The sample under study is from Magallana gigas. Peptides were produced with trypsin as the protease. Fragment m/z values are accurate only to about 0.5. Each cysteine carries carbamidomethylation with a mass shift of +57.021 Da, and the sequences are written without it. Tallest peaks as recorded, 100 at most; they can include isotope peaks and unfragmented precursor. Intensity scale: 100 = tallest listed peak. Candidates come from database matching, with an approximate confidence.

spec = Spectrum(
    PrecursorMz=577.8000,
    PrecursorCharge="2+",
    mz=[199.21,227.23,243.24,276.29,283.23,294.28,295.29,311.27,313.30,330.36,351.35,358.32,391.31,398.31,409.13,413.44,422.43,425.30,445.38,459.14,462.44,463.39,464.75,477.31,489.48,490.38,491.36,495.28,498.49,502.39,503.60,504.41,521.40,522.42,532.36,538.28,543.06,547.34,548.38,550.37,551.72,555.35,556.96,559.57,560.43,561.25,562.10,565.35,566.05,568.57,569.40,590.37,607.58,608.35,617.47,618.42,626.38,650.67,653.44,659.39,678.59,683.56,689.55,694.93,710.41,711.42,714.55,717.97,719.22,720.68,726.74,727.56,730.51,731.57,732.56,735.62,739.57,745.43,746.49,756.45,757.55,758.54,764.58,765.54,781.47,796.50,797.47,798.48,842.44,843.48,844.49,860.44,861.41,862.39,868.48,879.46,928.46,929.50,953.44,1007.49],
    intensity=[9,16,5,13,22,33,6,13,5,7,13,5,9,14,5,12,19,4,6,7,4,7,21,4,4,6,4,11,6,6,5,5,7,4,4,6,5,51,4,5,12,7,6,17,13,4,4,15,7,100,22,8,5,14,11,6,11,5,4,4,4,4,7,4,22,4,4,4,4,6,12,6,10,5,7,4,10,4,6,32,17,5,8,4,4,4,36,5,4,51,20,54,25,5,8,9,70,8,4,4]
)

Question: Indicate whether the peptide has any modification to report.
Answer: No, none.

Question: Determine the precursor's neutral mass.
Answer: (m/z − 1.00728) × 2 = 1153.585 Da.

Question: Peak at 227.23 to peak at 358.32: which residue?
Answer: That is a gap of 131.09, so it matches methionine (M) (residue mass 131.04).

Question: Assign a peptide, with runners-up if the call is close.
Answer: {"LLMSYGVDTR": "99%"}

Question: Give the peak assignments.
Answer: {"568.57": "prec-H2O^2+", "928.46": "y8", "547.34": "y5", "797.47": "y7", "710.41": "y6", "464.75": "y8^2+", "227.23": "b2", "608.35": "b5", "276.29": "y2", "879.46": "b8", "199.21": "a2", "391.31": "y3", "590.37": "b5-H2O", "764.58": "b7", "929.50": "y8 isotope", "330.36": "a3", "445.38": "b4", "490.38": "y4", "746.49": "b7-H2O", "358.32": "b3", "798.48": "y7 isotope", "765.54": "b7 isotope", "548.38": "y5 isotope", "711.42": "y6 isotope"}

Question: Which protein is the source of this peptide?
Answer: Ankyrin repeat domain-containing protein 29 (A0A8W8JIX9), residues 258 to 267; number of other genes with the same peptide: 1.